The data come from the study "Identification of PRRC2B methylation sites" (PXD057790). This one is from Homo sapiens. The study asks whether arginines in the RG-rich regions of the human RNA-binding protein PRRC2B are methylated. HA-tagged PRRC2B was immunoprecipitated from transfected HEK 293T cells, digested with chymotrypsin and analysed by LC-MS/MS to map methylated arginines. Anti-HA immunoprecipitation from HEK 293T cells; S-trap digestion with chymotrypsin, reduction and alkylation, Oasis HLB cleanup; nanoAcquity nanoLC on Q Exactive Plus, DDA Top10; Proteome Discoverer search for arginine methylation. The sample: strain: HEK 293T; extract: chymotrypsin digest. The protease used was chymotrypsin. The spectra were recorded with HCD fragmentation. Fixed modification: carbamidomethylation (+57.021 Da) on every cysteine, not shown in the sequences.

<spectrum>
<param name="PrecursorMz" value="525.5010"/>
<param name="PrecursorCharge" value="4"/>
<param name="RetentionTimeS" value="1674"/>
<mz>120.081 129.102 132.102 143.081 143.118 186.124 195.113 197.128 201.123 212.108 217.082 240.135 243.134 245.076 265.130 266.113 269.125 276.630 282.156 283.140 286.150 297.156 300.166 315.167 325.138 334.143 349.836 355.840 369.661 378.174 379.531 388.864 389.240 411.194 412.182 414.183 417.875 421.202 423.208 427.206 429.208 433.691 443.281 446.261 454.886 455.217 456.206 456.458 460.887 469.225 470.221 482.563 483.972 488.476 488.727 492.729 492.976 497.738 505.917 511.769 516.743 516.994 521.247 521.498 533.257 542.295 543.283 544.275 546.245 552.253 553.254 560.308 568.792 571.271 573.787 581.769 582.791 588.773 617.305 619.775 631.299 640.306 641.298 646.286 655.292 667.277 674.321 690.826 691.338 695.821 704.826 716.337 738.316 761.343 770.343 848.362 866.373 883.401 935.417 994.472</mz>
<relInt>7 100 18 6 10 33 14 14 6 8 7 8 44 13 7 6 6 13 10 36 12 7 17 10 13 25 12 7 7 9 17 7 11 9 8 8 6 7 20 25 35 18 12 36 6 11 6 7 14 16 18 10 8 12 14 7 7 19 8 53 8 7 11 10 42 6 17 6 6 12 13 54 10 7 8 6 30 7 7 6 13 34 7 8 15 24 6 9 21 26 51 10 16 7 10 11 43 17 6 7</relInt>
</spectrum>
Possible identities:
- ERHEDAQKAVDEMNGKEL: 0.99
Explained intensity: 59%
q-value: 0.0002
Measured neutral mass: 2097.975 Da
Fragment ions: y1 +L (132.102), y3 +KE (389.240), y4 +G (446.261), y5 +N (560.308), y6 +M (691.338), y8 +DE (935.417), y11^2 +KAV (617.305), b2 +ER (286.150), b3 +H (423.208), b3^2 (212.108), b4 +E (552.253), b4^2 (276.630), b5 +D (667.277), b5^2 (334.143), b6 +A (738.316), b6^2 (369.661), b7 +Q (866.373), b7^2 (433.691), b8 +K (994.472), b8^2 (497.738), b9^2 +A (533.257), b9^3 (355.840), b10^2 +V (582.791), b10^3 (388.864), b11^2 +D (640.306), b11^3 (427.206), b12^2 +E (704.826), b12^3 (470.221), b13^2 +M (770.343), y2-H2O (243.134), y5-H2O (542.295), y5-NH3 (543.283), y6-NH3 (674.321), b2-NH3 (269.125), b5-H2O^2 (325.138), b7-H2O (848.362), b8-H2O^2 (488.727), b10-H2O^2 (573.787), b11-H2O^2 (631.299), b12-H2O^2 (695.821), b13-H2O^2 (761.343), precursor-NH3^4 (521.247), int. GK (186.124), int. ED-CO (217.082), int. ED (245.076), int. GKE-H2O (297.156), int. NGK (300.166), int. GKE (315.167), int. NGKE (429.208), precursor-NH3^4 13C (521.498)